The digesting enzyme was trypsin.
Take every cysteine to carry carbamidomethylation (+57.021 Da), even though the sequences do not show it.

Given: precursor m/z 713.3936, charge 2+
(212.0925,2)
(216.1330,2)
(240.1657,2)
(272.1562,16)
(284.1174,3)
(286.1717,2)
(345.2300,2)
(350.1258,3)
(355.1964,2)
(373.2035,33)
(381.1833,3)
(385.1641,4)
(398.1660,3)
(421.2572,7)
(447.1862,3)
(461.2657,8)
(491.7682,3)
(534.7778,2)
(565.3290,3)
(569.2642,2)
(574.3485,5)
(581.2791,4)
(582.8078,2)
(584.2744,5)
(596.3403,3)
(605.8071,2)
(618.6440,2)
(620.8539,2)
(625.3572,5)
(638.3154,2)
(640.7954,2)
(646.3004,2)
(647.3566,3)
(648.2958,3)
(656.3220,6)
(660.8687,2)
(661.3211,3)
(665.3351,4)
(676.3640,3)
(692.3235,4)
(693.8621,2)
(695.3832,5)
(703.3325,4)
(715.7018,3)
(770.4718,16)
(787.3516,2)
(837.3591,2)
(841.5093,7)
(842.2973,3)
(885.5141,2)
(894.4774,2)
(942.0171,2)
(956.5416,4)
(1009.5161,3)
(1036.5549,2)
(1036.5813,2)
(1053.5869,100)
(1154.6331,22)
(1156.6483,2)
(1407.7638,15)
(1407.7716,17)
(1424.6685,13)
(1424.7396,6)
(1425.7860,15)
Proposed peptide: SAITPDAPVITNVK
ID confidence: 0.99
Alternative assignments: none close
Modified residues: none
Monoisotopic mass: 1424.7875 Da
Precursor error: -10.4 ppm
Share of listed intensity explained: 61%
Cleavages seen: 7 of 13
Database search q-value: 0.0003
Neutral mass: 1424.773 Da
Cleavage: one end was not made by the enzyme
Order not shown by the fragments: S1-I3, P8-V9, T11-K14
Fragment matches: y10 1053.5869 | b4 373.2035 | y11 1154.6331 | b3 272.1562 | y7 770.4718 | p 1425.7860 | y4 461.2657 | y8 841.5093 | y8(2+) 421.2572 | b7 656.3220 | y12-H2O(2+) 625.3572 | y5 574.3485 | y9 956.5416 | internal-AIT 286.1717 | b4-H2O 355.1964 | b7-H2O 638.3154 | y10-NH3 1036.5549 | y13-H2O(2+) 660.8687